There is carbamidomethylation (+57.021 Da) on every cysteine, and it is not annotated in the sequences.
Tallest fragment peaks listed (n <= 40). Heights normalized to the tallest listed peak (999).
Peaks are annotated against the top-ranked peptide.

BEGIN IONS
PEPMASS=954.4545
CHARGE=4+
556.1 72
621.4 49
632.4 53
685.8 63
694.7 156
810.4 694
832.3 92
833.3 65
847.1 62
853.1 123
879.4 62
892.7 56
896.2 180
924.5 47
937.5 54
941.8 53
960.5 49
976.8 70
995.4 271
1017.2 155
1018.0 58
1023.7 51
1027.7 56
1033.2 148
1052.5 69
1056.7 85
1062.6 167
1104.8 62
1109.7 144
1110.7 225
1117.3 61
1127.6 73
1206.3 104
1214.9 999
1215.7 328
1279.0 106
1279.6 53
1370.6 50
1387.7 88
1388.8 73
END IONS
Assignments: y17^2 = 896.2, y19^2 +NQ = 1017.2, y20^2 +A = 1052.5, y21^2 +N = 1109.7, y23^2 +PI = 1214.9, y23^3 = 810.4, y24^2 +Q = 1279.0, y24^3 = 853.1, y28^3 = 995.4, y29^3 +L = 1033.2, y31^3 +QS = 1104.8, b5 = 632.4, b7 +SL = 832.3, b12 = 1387.7, b12-NH3 = 1370.6, b12 iso1 = 1388.8
Best candidate: FLDQQSLGNQQQPINANQQQAGGNVDTMNAAEKEK - 0.90
PTMs: none; Calculated monoisotopic mass: 3813.7976 Da; Mass error: -2.3 ppm; Matched intensity: 61%; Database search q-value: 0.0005; Measured neutral mass: 3813.789 Da

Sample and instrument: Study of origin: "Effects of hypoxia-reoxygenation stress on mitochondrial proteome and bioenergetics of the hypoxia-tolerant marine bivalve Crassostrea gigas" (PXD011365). Source species: Magallana gigas. Sample details: material: gill mitochondria; extract: phosphoprotein-enriched mitochondrial proteins. Protein digestion was performed with trypsin. Expect fragment mass errors of up to 0.5 m/z.